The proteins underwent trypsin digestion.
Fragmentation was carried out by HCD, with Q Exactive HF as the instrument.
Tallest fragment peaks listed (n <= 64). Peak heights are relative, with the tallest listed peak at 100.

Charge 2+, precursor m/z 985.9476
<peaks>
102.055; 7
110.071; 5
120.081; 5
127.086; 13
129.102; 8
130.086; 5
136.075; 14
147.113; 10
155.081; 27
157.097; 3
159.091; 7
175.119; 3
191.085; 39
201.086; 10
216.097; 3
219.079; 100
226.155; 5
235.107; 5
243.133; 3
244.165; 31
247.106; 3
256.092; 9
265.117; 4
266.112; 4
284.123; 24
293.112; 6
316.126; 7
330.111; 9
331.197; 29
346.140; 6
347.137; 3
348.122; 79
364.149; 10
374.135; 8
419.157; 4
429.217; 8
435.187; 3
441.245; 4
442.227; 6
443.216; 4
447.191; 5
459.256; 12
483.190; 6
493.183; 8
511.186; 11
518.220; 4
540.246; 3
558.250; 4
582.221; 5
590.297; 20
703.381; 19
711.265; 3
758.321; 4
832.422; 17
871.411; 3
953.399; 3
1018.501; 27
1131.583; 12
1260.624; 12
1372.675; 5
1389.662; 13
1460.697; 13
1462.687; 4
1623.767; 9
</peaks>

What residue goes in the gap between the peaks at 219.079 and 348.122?
The gap comes to 129.043. The residue that fits is glutamate (E), residue mass 129.043.

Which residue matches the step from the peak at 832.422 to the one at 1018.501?
Gap 186.079: tryptophan (W), residue mass 186.079.

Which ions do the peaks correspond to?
{"y1": 147.113, "y2": 244.165, "y3": 331.197, "y4": 459.256, "y5": 590.297, "y6": 703.381, "y7": 832.422, "y8": 1018.501, "y9": 1131.583, "y10": 1260.624, "y11": 1389.662, "y12": 1460.697, "y13": 1623.767, "b2": 219.079, "b3": 348.122, "b4": 511.186, "b5": 582.221, "b6": 711.265, "b8": 953.399, "y1-H2O": 129.102, "y1-NH3": 130.086, "y2-H2O": 226.155, "y4-H2O": 441.245, "y4-NH3": 442.227, "b2-CH4SO": 155.081, "b3-CH4SO": 284.123, "b3-H2O": 330.111, "b5-CH4SO": 518.220, "a2": 191.085, "a4": 483.190, "int. AE": 201.086, "int. QS": 216.097, "int. YA": 235.107, "int. EL": 243.133, "int. EY-CO": 265.117, "int. EY": 293.112, "int. WE": 316.126, "int. AEY-H2O": 346.140, "int. MQS": 347.137, "int. AEY": 364.149, "int. AEYA": 435.187, "int. AEEL": 443.216, "immonium E": 102.055, "immonium Y": 136.075, "immonium W": 159.091}

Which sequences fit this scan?
1. M(ox)AEYAEELWELMQSPK (confidence 99%)